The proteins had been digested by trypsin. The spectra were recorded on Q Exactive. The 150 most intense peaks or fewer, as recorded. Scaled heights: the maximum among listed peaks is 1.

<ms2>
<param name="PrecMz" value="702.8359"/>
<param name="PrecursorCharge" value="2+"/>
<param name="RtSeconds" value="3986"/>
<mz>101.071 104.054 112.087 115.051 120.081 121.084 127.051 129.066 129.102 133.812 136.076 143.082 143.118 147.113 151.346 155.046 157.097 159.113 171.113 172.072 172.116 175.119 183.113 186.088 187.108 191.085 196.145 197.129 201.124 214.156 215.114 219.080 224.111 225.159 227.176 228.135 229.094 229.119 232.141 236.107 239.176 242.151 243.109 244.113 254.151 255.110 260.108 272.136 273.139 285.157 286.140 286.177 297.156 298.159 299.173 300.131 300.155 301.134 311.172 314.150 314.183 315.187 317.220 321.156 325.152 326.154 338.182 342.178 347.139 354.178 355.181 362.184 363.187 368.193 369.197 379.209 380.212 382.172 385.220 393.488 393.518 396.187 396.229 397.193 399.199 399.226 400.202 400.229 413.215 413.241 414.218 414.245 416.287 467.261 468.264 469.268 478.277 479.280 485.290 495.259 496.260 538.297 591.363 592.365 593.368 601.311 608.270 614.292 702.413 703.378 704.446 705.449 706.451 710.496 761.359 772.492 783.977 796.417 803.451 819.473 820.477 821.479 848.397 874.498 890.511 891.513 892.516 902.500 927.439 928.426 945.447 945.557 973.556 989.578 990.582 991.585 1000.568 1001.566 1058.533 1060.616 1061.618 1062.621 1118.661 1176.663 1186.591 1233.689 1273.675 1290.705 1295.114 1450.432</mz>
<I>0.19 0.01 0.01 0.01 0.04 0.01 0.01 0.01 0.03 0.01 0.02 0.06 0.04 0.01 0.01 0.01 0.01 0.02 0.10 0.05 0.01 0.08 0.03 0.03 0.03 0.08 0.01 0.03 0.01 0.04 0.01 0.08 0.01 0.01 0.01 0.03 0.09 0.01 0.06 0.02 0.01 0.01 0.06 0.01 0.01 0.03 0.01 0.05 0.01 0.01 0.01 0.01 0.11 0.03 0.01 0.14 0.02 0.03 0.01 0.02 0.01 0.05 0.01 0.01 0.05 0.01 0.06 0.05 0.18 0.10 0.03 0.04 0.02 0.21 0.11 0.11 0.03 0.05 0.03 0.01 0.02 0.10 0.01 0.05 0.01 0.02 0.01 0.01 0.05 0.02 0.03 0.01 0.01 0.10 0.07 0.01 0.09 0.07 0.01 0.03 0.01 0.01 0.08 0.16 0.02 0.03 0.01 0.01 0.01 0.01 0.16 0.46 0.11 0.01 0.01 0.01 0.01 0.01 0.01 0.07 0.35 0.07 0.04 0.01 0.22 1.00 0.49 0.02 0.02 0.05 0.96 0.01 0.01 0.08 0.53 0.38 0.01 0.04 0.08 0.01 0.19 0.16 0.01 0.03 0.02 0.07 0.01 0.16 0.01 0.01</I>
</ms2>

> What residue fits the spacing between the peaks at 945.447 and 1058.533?
Here the gap is 113.086, a match for leucine or isoleucine (L/I) with its residue mass of 113.084.

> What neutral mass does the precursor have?
Subtract 1.00728 from the m/z and multiply the result by 2: 1403.657 Da.

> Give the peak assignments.
175.119  y1
338.182  y2
614.292  y4
761.359  y5
848.397  y6
945.447  y7
1058.533  y8
1186.591  y9
219.080  b2
347.139  b3
321.156  y2-NH3
927.439  y7-H2O
928.426  y7-NH3
191.085  a2
608.270  internal-PSFFE
101.071  Q immonium
104.054  M immonium
112.087  R-NH3 immonium
120.081  F immonium
136.076  Y immonium
121.084  F immonium isotope

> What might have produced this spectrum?
SMQIPSFFEYR
Match confidence: 99%

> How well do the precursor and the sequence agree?
Calc. m/z 702.8345, error +2.0 ppm.